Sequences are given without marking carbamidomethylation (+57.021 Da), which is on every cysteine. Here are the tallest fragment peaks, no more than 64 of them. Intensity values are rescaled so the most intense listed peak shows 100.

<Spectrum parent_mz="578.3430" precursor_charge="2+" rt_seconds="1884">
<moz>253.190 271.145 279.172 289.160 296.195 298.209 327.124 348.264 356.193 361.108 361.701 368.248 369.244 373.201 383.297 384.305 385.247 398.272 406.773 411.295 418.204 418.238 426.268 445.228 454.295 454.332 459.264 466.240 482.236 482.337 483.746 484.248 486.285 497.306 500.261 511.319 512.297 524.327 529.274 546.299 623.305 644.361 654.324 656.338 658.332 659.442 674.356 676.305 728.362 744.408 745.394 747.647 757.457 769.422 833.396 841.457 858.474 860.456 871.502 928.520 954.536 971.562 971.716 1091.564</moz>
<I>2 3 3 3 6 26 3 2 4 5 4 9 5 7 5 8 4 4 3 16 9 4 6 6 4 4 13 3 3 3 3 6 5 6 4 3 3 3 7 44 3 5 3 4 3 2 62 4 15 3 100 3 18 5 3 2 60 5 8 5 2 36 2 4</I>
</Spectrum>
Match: AILLAQSGLNR
Reliability: 0.99
Mass error: -4.9 ppm
From protein: Porphobilinogen deaminase (hemC, B8GXG1)
Residues: 177-187
Taxon: Caulobacter vibrioides
Peptide ends: one end was not made by the enzyme
Residues whose order the peaks leave open: A1-I2, G8-L9, N10-R11
Peak identities:
| m/z | ion |
|---|---|
| 745.394 | y7 |
| 674.356 | y6 |
| 858.474 | y8 |
| 546.299 | y5 |
| 971.562 | y9 |
| 298.209 | b3 |
| 411.295 | b4 |
| 728.362 | y7-NH3 |
| 459.264 | y4 |
| 529.274 | y5-NH3 |
| 373.201 | y7++ |
| 426.268 | internal LLAQ |
| 486.285 | y9++ |
| 656.338 | y6-H2O |
| 289.160 | y2 |
| 482.337 | b5 |
| 954.536 | y9-NH3 |
| 841.457 | y8-NH3 |

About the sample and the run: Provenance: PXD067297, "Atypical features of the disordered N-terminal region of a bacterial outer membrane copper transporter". The sample was prepared from Caulobacter vibrioides NA1000. Experimental condition: strain: NA1000; medium: PYE. Enzyme: trypsin. Instrument | timsTOF Pro.